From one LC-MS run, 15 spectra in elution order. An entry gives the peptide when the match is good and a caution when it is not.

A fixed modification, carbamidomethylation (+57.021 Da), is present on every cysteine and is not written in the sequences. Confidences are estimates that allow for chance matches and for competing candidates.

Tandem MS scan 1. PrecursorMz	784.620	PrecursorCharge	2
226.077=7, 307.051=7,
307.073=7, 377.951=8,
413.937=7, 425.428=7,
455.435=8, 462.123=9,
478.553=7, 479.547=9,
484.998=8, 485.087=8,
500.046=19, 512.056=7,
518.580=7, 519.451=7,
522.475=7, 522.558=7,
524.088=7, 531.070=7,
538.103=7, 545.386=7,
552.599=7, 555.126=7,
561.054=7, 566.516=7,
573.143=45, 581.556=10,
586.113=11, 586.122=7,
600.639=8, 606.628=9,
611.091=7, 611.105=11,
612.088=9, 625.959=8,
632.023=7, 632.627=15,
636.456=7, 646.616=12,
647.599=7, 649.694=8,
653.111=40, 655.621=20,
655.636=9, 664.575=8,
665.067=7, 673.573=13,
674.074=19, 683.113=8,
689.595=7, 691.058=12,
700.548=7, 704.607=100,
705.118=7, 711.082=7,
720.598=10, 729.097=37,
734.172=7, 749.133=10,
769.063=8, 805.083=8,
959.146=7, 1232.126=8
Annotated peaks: nothing assigned
Putative IDs: no peptide assigned

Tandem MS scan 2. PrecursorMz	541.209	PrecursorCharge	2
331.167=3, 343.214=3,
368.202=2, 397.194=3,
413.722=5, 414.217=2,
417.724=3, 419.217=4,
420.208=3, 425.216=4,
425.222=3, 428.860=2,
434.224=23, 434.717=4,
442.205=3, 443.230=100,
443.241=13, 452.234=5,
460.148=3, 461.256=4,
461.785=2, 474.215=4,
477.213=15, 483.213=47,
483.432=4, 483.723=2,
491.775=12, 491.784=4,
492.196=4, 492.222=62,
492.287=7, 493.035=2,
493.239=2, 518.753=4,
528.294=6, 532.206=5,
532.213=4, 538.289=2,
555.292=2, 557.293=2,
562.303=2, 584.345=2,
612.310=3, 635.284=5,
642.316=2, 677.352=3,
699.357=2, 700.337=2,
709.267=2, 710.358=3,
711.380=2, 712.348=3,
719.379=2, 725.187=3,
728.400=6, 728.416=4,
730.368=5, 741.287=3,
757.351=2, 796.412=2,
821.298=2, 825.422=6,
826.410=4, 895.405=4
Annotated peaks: nothing assigned
Putative IDs: no reliable match

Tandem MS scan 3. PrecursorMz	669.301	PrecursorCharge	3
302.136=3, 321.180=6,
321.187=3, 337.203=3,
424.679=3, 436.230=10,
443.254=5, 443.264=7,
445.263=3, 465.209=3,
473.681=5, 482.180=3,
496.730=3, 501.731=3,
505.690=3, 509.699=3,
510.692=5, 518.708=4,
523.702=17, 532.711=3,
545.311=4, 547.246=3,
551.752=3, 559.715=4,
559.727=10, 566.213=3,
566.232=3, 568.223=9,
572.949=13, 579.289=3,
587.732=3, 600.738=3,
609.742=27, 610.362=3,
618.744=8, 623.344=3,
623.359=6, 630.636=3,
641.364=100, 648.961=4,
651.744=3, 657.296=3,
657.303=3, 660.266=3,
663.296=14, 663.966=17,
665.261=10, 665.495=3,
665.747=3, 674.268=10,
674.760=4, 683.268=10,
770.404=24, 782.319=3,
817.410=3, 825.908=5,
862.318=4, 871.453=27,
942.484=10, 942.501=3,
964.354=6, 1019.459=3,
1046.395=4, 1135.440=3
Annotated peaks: 443.264 is y4+, 641.364 is y6+ +PT, 321.187 is y6++, 770.404 is y7+ +E, 871.453 is y8+ +T, 436.230 is y8++, 942.484 is y9+ +A, 825.908 is y16++, 862.318 is b8+, 482.180 is b9++ +T, 532.711 is b10++ +T, 1135.440 is b11+ +A, 568.223 is b11++, 618.744 is b12++ +T, 683.268 is b13++ +E, 782.319 is b15++ +PT, 623.344 is y6-H2O+, 817.410 is y16-NH3++, 1046.395 is b10-H2O+, 523.702 is b10-H2O++, 559.715 is b11-NH3++, 609.742 is b12-H2O++, 674.268 is b13-H2O++, 674.760 is b13-NH3++, 663.296 is p-H2O+++, 302.136 is internal ATE
Putative IDs:
1) SST(ph)PSHGQTTATEPTPAQK (low, 40%)
2) SS(ph)TPSHGQTTATEPTPAQK (very low, 25%)
3) S(ph)STPSHGQTTATEPTPAQK (very low, 20%)
These differ only in where the modification sits.
Protein's organism: Homo sapiens

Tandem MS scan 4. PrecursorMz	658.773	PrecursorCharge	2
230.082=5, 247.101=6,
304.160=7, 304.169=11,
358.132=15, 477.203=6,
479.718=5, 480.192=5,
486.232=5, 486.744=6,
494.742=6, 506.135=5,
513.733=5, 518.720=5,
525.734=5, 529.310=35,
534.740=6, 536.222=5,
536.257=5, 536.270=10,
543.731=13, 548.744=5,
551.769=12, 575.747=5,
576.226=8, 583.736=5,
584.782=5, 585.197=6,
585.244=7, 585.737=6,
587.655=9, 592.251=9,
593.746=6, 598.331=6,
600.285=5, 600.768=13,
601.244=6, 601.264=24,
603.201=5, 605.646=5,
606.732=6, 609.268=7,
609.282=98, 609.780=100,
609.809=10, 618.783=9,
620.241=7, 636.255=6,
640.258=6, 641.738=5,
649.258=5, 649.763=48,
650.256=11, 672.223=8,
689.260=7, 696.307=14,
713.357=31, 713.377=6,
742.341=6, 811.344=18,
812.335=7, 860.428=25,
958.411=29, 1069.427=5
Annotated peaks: nothing assigned
Putative IDs: no reliable match

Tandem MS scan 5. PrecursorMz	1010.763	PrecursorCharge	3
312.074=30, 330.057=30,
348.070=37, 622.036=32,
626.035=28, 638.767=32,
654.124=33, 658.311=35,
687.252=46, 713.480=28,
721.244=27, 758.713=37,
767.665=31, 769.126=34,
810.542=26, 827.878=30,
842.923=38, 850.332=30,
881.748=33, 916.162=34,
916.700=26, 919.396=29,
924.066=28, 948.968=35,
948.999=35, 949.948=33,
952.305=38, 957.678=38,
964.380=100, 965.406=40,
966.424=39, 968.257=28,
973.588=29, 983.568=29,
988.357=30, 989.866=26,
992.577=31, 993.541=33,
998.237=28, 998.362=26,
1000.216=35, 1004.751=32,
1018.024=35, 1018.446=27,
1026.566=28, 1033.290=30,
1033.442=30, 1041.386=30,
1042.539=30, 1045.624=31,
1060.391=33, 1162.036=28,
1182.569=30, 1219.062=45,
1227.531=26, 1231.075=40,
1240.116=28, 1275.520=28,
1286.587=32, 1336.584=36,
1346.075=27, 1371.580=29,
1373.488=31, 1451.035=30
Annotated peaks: nothing assigned
Putative IDs: no confident match

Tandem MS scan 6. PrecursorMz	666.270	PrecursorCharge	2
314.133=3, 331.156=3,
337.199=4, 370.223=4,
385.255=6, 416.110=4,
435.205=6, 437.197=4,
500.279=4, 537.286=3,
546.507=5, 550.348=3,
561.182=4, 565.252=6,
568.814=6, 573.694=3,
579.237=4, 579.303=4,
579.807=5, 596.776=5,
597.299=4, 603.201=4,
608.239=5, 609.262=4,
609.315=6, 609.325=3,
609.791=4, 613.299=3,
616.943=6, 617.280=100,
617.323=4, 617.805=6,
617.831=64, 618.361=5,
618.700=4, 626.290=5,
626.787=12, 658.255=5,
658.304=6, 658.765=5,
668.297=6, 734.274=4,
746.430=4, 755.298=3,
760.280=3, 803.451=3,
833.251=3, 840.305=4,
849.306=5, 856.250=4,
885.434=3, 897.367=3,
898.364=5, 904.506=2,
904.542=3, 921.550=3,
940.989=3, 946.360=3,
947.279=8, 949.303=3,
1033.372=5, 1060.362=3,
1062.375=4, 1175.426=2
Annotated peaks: 385.255 is y3+ +LPR, 500.279 is y4+ +D, 1175.426 is y9+, 947.279 is b7+, 1060.362 is b8+ +L, 597.299 is y5-H2O+, 734.274 is b6-H3PO4+, 849.306 is b7-H3PO4+, 617.280 is p-H3PO4++
Putative IDs:
1) RYDS(ph)DDDLPR (very high, 99%)
PTMs: phosphorylation on S4
Bond coverage: 4 of 9
Protein's organism: Homo sapiens
Order taken from the database: Y2-D6, P9-R10

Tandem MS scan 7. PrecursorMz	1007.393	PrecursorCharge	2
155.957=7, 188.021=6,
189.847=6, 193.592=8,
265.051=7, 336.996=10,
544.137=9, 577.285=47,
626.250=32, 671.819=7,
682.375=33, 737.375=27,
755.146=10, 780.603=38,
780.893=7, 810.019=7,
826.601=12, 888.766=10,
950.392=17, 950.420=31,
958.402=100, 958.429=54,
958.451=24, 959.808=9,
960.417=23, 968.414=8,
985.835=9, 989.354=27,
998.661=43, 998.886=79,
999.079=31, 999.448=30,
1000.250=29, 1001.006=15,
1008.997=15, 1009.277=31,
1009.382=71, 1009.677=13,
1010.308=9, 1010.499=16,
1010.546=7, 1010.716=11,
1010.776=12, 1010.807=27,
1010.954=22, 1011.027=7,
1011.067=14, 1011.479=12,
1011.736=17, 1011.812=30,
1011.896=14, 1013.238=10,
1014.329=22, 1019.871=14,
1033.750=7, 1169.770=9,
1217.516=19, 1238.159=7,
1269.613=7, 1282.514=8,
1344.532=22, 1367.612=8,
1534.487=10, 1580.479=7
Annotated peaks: nothing assigned
Putative IDs: unknown

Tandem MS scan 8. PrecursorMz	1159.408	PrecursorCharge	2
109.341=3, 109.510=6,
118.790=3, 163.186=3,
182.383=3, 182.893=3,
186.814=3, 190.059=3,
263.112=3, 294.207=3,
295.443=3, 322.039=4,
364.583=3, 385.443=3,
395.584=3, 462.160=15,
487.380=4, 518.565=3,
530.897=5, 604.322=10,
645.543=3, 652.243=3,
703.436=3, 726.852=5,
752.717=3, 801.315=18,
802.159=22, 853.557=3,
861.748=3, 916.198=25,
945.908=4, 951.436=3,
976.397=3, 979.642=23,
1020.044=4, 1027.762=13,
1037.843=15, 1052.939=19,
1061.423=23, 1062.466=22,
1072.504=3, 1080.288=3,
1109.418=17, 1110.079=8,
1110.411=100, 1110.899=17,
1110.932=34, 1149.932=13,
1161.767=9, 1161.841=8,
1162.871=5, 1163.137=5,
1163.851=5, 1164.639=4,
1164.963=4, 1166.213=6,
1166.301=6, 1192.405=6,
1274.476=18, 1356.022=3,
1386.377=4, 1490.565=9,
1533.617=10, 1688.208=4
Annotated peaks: nothing assigned
Putative IDs: no reliable match

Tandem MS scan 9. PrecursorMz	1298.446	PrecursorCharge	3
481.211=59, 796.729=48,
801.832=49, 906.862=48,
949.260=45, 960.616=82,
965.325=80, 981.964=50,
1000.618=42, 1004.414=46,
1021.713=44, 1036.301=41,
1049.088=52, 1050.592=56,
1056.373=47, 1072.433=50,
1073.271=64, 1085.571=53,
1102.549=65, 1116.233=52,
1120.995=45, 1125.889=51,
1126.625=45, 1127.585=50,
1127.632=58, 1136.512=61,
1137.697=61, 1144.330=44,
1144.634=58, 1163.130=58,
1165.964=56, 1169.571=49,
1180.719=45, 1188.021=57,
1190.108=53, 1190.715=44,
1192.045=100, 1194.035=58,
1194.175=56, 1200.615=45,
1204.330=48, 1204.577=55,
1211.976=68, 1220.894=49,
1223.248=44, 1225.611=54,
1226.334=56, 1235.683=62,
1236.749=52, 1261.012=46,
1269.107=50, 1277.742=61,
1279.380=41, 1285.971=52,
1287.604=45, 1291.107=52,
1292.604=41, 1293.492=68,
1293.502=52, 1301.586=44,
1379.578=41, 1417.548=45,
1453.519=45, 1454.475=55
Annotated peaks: nothing assigned
Putative IDs: unknown

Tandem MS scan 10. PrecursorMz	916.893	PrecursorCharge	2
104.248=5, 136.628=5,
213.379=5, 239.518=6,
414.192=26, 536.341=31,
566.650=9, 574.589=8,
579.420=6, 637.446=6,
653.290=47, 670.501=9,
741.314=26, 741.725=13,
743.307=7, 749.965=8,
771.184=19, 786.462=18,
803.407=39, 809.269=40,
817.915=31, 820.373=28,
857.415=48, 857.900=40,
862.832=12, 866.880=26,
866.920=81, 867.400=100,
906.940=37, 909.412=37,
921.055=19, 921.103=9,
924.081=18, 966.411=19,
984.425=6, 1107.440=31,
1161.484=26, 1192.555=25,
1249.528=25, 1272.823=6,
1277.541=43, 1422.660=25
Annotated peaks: nothing assigned
Putative IDs: no confident match

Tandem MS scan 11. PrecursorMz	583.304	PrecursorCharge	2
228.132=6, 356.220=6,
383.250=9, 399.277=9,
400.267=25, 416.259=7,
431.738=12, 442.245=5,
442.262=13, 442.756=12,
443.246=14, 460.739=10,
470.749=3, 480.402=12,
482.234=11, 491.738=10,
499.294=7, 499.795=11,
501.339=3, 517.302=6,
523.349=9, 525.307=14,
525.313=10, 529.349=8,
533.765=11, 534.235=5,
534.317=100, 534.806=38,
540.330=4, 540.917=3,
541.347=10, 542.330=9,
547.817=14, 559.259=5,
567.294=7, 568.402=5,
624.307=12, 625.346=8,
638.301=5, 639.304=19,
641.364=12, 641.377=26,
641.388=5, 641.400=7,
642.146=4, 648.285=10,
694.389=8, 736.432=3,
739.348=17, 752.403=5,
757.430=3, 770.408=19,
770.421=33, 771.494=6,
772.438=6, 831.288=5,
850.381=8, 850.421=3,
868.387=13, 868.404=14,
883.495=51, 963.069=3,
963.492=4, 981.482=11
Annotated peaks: 400.267 is y3+ +PRK, 638.301 is y5+ +AS(ph), 739.348 is y6+ +T, 868.387 is y7+ +E, 981.482 is y8+ +L, 540.330 is y5-H3PO4+, 641.377 is y6-H3PO4+, 770.421 is y7-H3PO4+, 850.381 is y7-H2O+, 883.495 is y8-H3PO4+, 482.234 is y8-H2O++, 534.317 is p-H3PO4++, 356.220 is internal LLE
Putative IDs:
1) ALLETAS(ph)PRK (very high, 99%)
PTMs: phosphorylation on S7
Bond coverage: 5 of 9
Protein's organism: Homo sapiens
Order taken from the database: A1-L2, A6-S7, P8-K10

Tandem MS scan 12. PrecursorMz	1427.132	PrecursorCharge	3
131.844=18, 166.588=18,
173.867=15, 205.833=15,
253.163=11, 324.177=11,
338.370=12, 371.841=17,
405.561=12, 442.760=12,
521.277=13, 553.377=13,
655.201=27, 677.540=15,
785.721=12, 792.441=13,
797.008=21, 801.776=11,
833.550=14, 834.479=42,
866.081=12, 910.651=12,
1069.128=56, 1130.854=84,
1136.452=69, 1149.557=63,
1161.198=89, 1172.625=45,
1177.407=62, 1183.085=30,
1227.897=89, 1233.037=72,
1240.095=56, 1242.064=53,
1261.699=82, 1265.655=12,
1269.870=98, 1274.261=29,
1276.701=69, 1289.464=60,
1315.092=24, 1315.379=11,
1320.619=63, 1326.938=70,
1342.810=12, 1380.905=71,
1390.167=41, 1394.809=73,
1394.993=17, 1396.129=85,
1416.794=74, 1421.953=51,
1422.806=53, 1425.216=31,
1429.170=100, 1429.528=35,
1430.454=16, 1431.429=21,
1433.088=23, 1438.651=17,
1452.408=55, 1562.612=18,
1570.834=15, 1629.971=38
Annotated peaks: nothing assigned
Putative IDs: no peptide assigned

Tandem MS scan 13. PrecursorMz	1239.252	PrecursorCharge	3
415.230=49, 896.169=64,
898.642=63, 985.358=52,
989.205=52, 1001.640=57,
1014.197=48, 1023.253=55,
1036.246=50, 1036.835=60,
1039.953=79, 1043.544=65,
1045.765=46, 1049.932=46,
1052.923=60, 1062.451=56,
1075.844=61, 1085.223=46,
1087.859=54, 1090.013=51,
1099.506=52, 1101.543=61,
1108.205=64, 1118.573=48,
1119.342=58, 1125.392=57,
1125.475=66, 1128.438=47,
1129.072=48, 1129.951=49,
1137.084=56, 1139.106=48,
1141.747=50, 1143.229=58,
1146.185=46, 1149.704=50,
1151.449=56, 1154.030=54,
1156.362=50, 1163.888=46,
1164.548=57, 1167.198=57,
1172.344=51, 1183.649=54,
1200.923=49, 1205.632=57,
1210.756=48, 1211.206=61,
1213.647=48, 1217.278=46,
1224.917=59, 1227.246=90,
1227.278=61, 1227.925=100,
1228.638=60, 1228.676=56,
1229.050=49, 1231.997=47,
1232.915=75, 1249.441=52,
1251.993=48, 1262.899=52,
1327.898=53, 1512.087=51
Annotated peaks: nothing assigned
Putative IDs: none found

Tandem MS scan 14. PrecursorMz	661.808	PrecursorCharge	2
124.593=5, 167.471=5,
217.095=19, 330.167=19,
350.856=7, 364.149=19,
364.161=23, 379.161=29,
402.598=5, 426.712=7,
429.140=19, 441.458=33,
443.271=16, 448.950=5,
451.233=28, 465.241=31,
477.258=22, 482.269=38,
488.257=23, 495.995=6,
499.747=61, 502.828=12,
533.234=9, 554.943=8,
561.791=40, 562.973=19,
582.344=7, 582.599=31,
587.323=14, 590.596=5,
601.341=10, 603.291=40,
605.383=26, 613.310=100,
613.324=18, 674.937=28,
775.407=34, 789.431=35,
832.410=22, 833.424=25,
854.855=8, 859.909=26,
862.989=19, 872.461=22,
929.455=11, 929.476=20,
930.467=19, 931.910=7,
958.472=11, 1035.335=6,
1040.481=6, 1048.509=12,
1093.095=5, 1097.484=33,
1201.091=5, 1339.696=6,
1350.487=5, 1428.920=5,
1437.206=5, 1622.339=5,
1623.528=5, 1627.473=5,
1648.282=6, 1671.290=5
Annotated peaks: nothing assigned
Putative IDs: none found

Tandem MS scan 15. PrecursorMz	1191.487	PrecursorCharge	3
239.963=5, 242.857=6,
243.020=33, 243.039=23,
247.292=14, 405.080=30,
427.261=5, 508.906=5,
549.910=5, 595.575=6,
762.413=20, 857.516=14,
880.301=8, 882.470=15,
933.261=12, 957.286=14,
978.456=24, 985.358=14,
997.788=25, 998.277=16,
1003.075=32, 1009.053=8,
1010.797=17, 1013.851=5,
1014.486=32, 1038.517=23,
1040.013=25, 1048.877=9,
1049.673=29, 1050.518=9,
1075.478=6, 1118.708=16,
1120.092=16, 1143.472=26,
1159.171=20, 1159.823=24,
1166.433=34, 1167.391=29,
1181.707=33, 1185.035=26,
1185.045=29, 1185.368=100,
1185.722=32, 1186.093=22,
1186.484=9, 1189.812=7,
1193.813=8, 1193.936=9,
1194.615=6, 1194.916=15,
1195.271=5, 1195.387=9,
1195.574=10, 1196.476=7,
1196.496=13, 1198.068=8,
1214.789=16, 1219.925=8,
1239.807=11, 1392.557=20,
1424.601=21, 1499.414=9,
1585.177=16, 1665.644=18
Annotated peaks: nothing assigned
Putative IDs: no peptide assigned

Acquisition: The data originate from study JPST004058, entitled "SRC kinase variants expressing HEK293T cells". Sample from Homo sapiens. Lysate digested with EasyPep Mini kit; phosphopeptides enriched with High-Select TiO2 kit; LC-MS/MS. Experimental condition: strain: HEK293T; material: cell lysate; extract: TiO2 phosphopeptide enrichment; genotype: GFP only (control). The proteins had been digested by trypsin.